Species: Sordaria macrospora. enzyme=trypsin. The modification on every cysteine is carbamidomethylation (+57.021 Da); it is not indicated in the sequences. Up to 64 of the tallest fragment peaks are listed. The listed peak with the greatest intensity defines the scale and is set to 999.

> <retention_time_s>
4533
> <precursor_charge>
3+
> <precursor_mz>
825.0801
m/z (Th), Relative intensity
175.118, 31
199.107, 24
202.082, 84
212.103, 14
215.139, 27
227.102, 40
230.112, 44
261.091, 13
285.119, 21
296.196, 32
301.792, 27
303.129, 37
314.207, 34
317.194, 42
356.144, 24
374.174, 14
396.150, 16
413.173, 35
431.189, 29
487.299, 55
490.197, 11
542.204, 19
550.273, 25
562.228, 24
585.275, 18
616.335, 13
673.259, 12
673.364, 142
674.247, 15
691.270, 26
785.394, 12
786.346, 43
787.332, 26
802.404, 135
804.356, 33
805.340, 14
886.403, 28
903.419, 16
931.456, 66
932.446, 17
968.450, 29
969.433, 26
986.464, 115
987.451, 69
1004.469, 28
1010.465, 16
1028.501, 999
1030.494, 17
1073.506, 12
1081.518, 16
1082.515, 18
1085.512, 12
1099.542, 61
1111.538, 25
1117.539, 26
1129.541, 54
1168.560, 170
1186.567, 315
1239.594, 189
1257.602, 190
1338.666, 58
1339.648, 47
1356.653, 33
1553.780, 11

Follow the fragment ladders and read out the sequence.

With a charge of 3+, the precursor at m/z 825.0801 amounts to 2472.218 Da as a neutral molecule.

y ladder, read from the C-terminal end, beginning with water plus a proton (19.018):
y1 175.118: +156.100 = R
y3 317.194: +142.076 = possibly A + A
y5 487.299: +170.105 = possibly A + V, or G + L/I (order not shown)
y6 616.335: +129.036 = E
y7 673.364: +57.029 = G
y8 802.404: +129.040 = E
y9 931.456: +129.052 = E
y10 1028.501: +97.045 = P
y11 1129.541: +101.040 = T
y12 1186.567: +57.026 = G
y13 1257.602: +71.035 = A
y14 1356.653: +99.051 = V
Beyond the last y ion, up to the whole peptide (MH+): 1116.57 = a stretch that the mass alone does not identify

b ladder as read from the N-terminus, with a proton (1.007) as the base:
b2 202.082: +201.075 = possibly N + S (order not shown)
b3 303.129: +101.047 = T
b4 431.189: +128.060 = Q
b5 562.228: +131.039 = M
b6 691.270: +129.042 = E
b7 804.356: +113.086 = L/I
b8 903.419: +99.063 = V
b9 1004.469: +101.050 = T
b10 1117.539: +113.070 = L/I

So far the sequence reads <201.075>TQMELVTLVAGTPEEGE<170.105><142.076>R, with masses in place of the unread parts. L stands for leucine or isoleucine, which have the same mass.

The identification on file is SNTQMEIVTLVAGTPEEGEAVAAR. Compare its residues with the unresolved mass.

- SN: calculated 201.075, observed 201.075
- AV: calculated 170.106, observed 170.105
- AA: calculated 142.074, observed 142.076
Whole peptide: calculated 2472.217 Da, measured 2472.218.

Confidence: almost certain
Matched peaks: {"1028.50": "y10", "1186.57": "y12", "1257.60": "y13", "1239.59": "y13-H2O", "1168.56": "y12-H2O", "673.36": "y7", "802.40": "y8", "986.46": "b9-H2O", "202.08": "b2", "987.45": "b9-NH3", "931.46": "y9", "1099.54": "b10-H2O", "1338.67": "y14-H2O", "487.30": "y5", "1129.54": "y11", "1339.65": "y14-NH3", "230.11": "int(TQ)", "786.35": "b7-H2O", "317.19": "y3", "227.10": "int(PE)", "303.13": "b3", "413.17": "b4-H2O", "314.21": "int(IVT)", "804.36": "b7", "1356.65": "y14", "296.20": "int(IVT-H2O)", "175.12": "y1", "431.19": "b4", "1004.47": "b9", "886.40": "b8-NH3", "215.14": "int(TL)", "691.27": "b6", "787.33": "b7-NH3", "1117.54": "b10", "1111.54": "y11-H2O", "562.23": "b5", "356.14": "int(PEE)", "199.11": "int(TP)", "285.12": "b3-H2O", "542.20": "int(PEEGE)", "585.28": "y12-NH3++", "903.42": "b8", "674.25": "b6-NH3", "212.10": "int(TQ-H2O)", "374.17": "int(MEI)", "616.34": "y6", "261.09": "int(ME)", "673.26": "b6-H2O", "1553.78": "y16-NH3", "490.20": "int(TQME)"}